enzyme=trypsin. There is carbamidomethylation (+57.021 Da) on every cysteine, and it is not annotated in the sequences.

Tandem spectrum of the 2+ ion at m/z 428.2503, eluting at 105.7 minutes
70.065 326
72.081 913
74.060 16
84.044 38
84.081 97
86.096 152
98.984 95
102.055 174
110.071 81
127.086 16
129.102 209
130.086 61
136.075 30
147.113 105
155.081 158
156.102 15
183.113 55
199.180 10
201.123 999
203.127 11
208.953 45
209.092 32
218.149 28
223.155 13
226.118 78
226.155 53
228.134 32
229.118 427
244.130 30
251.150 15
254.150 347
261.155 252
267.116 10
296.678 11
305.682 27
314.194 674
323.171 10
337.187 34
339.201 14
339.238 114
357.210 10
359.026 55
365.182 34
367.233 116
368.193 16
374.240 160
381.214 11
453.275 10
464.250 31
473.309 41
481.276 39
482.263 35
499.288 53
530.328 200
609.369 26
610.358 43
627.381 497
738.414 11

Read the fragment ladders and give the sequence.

For the precursor at m/z 428.2503 in charge state 2+, the neutral mass is 854.486 Da.

y series | from C-terminus | start H2O + H+ (19.018):
y1 147.113: +128.095 = K
y2 261.155: +114.042 = N
y3 374.240: +113.085 = L/I
y4 473.309: +99.069 = V
y5 530.328: +57.019 = G
y6 627.381: +97.053 = P
MH+ - last y ion: 228.11 = a gap that could be D + L/I, or E + V, or M + P

The b ladder begins at 1.007 (a proton) and is read from the N-terminus:
b2 229.118: +228.111 = a gap that could be D + L/I, or E + V, or M + P
b 482.263: +253.145 = a gap that could be P + R
Whole peptide (MH+, less water) minus the last b ion: 355.22 = a gap (residues unknown)

That gives {228.111}PGVLNK; these steps do not settle the rest. Mass does not tell L from I, so L stands for either.

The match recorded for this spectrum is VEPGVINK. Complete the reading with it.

- VE: calculated 228.111, observed 228.111
The peptide's calculated mass is 854.486 Da.

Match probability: 0.99
Peak labels: 70.07 immonium P, 72.08 immonium V, 84.04 immonium E-18, 84.08 immonium K-17, 86.10 immonium L/I, 102.06 immonium E, 127.09 int PG-28, 129.10 y1-18, 130.09 y1-17, 147.11 y1, 155.08 int PG, 201.12 a2, 228.13 int IN, 229.12 b2, 244.13 y2-17, 254.15 int PGV, 261.16 y2, 305.68 y6-17^2, 314.19 y6^2, 357.21 y3-17, 365.18 b4-18, 367.23 int PGVI, 374.24 y3, 464.25 b5-18, 473.31 y4, 481.28 int PGVIN, 482.26 b5, 530.33 y5, 610.36 y6-17, 627.38 y6, 738.41 y7-18